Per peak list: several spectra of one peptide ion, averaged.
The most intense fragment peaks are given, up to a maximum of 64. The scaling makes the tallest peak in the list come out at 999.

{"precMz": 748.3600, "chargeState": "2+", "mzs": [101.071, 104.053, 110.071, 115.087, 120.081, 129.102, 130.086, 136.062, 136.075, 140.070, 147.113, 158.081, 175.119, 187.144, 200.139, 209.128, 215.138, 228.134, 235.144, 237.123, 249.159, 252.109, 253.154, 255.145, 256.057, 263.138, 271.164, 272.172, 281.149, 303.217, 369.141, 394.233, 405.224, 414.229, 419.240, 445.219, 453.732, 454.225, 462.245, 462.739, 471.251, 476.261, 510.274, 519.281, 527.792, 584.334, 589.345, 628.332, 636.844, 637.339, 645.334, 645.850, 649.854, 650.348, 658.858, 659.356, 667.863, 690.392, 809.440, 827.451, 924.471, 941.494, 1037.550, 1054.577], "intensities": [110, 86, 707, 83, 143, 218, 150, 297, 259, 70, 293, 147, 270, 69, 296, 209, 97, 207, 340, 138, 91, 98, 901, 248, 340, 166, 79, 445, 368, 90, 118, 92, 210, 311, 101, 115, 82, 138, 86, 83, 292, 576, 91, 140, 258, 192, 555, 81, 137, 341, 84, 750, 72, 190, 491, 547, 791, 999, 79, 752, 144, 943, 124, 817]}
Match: M[Oxidation]T[Phospho]ILNHTLGFPR
Probability: 0.85
Alternative assignments: M[Oxidation]T[Phospho]IINHTLGFPR (confidence 0.15)
Modified residues: oxidation on M1 and phosphorylation on T2 | Chemical formula: C63H103N18O20PS | Share of listed intensity explained: 52% | Backbone bonds with an ion: 10 of 11 | Stretches of unproven order: M1-T2
Fragment ions, assuming the first: 104.053 [Imm-M] | 110.071 [Imm-H] | 120.081 [Imm-F] | 175.119 [y1] | 187.144 [internal-TL-CO] | 200.139 [internal-LN-CO] | 215.138 [internal-TL] | 228.134 [internal-LN] | 252.109 [internal-NH] | 255.145 [y2-NH3] | 272.172 [y2] | 405.224 [y7-H2O²⁺] | 414.229 [y7²⁺] | 419.240 [y3] | 462.245 [y8-H2O²⁺] | 462.739 [y8-NH3²⁺] | 471.251 [y8²⁺] | 476.261 [y4] | 519.281 [y9-NH3²⁺] | 527.792 [y9²⁺] | 584.334 [y10²⁺] | 589.345 [y5] | 690.392 [y6] | 809.440 [y7-H2O] | 827.451 [y7] | 924.471 [y8-NH3] | 941.494 [y8] | 1037.550 [y9-NH3] | 1054.577 [y9]

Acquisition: Species of origin: Escherichia coli. Precursors were fragmented using HCD.